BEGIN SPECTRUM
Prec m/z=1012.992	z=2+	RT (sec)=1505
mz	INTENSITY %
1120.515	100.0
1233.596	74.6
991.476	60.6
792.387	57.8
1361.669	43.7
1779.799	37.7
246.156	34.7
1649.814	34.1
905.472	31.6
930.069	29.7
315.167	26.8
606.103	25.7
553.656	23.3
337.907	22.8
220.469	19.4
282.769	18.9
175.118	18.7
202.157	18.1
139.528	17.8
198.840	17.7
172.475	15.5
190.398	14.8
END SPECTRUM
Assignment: KDDGTFKIETTAEDVEAR (90%)
Mods: none
Molecular formula: C85H137N23O34
Calculated monoisotopic mass: 2023.9698 Da
Intensity explained: 55%
Cleavages seen: 5 of 17
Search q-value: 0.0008
Source protein: FAD dependent oxidoreductase (HMP0721_2298, E6MJW3)
Residues: 199-216
Species: Pseudoramibacter alactolyticus
Stretches of unproven order: K1-K7, T10-E16
Fragment ions: 175.118: y(1); 246.156: y(2); 991.476: y(9); 1120.515: y(10); 1233.596: y(11); 792.387: b(7); 905.472: b(8); 1649.814: y(15)-NH3

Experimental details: Organisms in this study: Anaerostipes caccae and Pseudoramibacter alactolyticus. Conditions of this sample: material: cells; time: mid-exponential phase. Digested with trypsin. The spectra come from Q Exactive, and fragmentation was by HCD.